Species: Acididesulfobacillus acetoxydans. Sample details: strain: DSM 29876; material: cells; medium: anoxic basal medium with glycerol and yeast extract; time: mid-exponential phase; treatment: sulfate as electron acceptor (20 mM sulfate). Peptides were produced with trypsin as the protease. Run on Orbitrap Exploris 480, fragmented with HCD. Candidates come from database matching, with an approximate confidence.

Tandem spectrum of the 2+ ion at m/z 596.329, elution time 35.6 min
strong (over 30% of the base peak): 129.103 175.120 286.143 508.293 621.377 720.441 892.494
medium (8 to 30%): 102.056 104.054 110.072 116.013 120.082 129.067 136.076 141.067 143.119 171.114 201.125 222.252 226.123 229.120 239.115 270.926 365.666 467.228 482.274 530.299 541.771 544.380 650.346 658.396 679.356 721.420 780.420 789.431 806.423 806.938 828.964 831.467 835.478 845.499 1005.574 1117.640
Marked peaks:
y1: 175.12
y4: 508.29
y5: 621.38
y6: 720.44
y7: 835.48
y8: 892.49
y9: 1005.57
internal DLG: 286.14
imm. Y: 136.08
Sequence: ADLGDVLGLYR, probability 99%
Modified residues: none; Chemical formula: C53H86N14O17; Matched intensity: 41%; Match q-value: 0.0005; Species: Acididesulfobacillus acetoxydans; Measured neutral mass: 1190.643 Da; Stretches of unproven order: A1-D2, G8-Y10